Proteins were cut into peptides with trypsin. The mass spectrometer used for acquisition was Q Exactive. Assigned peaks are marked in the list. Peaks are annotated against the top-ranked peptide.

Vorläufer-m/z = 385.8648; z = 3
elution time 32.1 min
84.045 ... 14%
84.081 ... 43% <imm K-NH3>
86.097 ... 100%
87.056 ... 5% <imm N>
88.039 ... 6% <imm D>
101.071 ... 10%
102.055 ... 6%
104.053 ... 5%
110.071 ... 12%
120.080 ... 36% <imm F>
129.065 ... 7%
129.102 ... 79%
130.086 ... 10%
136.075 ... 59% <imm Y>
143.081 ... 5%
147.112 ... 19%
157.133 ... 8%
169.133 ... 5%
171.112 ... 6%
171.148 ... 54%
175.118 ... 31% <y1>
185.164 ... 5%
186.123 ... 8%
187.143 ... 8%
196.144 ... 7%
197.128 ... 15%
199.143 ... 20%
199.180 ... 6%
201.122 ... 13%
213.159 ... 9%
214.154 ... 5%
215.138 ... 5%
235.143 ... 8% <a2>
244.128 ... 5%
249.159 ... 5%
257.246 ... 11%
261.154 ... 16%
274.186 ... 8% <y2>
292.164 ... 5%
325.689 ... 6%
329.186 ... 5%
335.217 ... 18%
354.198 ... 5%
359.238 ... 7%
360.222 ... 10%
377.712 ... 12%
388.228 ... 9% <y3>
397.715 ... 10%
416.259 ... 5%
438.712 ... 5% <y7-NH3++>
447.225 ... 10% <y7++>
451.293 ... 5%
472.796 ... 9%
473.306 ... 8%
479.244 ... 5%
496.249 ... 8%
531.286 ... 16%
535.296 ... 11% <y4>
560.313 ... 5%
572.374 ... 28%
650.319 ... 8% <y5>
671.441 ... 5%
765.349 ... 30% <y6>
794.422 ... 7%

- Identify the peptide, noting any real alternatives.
  VYKDDFNVR (99%)

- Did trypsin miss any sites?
  Missed cleavage count: 1; located after K3.

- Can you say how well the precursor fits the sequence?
  A theoretical m/z of 385.8646 puts the error at +0.5 ppm.

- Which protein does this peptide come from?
  Galactocerebrosidase (GALC, A0A671XEL4), residues 489 to 497.